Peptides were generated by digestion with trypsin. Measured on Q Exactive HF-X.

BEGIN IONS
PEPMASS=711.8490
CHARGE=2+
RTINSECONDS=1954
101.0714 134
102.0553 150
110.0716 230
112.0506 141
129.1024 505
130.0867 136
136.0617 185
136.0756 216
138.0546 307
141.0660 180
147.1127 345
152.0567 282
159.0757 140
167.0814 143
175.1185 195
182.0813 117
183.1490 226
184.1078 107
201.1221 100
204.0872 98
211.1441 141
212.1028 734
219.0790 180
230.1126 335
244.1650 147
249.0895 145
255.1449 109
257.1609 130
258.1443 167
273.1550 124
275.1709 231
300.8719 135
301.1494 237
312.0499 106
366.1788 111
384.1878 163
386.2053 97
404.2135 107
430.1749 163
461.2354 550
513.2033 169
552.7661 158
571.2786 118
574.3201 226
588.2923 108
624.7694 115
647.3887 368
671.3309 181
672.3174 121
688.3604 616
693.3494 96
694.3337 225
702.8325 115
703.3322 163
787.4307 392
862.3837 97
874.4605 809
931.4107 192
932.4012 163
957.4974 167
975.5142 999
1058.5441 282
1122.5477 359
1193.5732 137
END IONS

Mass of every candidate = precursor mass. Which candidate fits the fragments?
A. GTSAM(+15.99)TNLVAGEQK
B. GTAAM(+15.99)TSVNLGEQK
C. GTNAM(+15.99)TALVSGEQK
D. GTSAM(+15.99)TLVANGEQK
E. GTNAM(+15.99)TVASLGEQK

The answer is B.

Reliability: 0.99
Labelled peaks: 101.07 [imm. Q], 102.06 [imm. E], 129.10 [y1-18], 130.09 [y1-17], 141.07 [b2-18], 147.11 [y1], 159.08 [b2], 212.10 [b3-18], 219.08 [internal-AM(+15.99)], 230.11 [b3], 249.09 [internal-M(+15.99)T], 257.16 [y2-18], 258.14 [y2-17], 273.16 [a4], 275.17 [y2], 301.15 [b4], 384.19 [b5-64], 386.21 [y3-18], 404.21 [y3], 430.17 [b5-18], 461.24 [y4], 552.77 [y10-18(2+)], 574.32 [y5], 588.29 [y11-18(2+)], 671.33 [y6-17], 688.36 [y6], 702.83 [precursor-18(2+)], 703.33 [precursor-17(2+)], 787.43 [y7], 874.46 [y8], 957.50 [y9-18], 975.51 [y9], 1058.54 [y10-64], 1122.55 [y10], 1193.57 [y11]